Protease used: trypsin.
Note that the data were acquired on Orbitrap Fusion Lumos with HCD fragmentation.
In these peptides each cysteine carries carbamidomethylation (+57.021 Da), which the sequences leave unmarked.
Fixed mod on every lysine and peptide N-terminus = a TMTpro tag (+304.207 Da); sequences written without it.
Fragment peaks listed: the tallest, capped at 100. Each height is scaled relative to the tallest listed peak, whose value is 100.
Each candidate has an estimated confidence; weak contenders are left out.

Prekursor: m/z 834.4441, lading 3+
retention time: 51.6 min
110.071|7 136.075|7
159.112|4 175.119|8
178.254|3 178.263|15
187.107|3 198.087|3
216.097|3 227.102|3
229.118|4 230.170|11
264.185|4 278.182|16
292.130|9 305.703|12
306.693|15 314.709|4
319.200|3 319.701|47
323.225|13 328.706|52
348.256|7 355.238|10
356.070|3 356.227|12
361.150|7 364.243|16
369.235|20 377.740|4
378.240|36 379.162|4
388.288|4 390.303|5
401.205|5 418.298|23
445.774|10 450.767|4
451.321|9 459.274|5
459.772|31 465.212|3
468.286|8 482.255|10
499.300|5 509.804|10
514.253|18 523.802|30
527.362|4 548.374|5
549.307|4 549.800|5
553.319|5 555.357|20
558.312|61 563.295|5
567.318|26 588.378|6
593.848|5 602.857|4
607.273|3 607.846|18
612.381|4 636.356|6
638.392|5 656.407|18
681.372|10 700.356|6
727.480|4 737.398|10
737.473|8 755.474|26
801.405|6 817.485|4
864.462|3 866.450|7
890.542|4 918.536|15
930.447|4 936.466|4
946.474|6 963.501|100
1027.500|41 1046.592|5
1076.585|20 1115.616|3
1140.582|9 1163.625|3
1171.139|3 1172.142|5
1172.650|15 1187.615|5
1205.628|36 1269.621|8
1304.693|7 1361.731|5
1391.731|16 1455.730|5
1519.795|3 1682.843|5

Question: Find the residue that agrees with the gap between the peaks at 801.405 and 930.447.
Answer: Spacing 129.042 -> glutamate (E), residue mass 129.043.

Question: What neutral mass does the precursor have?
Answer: 2500.310 Da = 3 × (m/z − 1.00728).

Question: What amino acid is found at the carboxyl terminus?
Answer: Residue: arginine (R).

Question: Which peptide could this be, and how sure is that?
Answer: LHTVYQSVELPETHQM(ox)LR (confidence 99%)

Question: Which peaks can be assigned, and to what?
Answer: y8-CH4SO+ 963.501; b7-H2O++ 558.312; b3++ 328.706; b3-H2O++ 319.701; y8+ 1027.500; y10-CH4SO+ 1205.628; b4++ 378.240; b5++ 459.772; b6++ 523.802; b7++ 567.318; b4+ 755.474; b1+ 418.298; b4-H2O++ 369.235; y9-CH4SO+ 1076.585; b2+ 555.357; b8-H2O++ 607.846; y8++ 514.253; b3+ 656.407; b2++ 278.182; y12-CH4SO+ 1391.731; b5+ 918.536; b9++ 681.372; y8-CH4SO++ 482.255; y9+ 1140.582; int(YQ) 292.130; y10+ 1269.621; y1+ 175.119; imm(H) 110.071; imm(Y) 136.075; int(YQS-H2O) 361.150; y11-CH4SO+ 1304.693; y7-CH4SO+ 866.450; y6+ 801.405; y5-CH4SO+ 636.356; y5+ 700.356; b3-H2O+ 638.392; y4+ 563.295; y6++ 401.205; y12+ 1455.730; b9+ 1361.731; y4-CH4SO+ 499.300; b6+ 1046.592; a1+ 390.303; y14-CH4SO+ 1682.843; int(VE) 229.118; a4+ 727.480; int(SV-CO) 159.112; y7+ 930.447; b5-H2O++ 450.767; int(YQS) 379.162; a5+ 890.542; a2+ 527.362; int(QS-H2O) 198.087; b7-H2O+ 1115.616; int(PE) 227.102; int(PETH) 465.212; y13-CH4SO+ 1519.795; int(SV) 187.107; int(QS) 216.097

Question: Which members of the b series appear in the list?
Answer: b1, b2, b3, b4, b5, b6, b7 and b9.

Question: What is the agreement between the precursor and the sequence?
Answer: A theoretical m/z of 834.4429 puts the error at +1.4 ppm.

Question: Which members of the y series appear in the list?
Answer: y1, y4, y5, y6, y7, y8, y9, y10 and y12.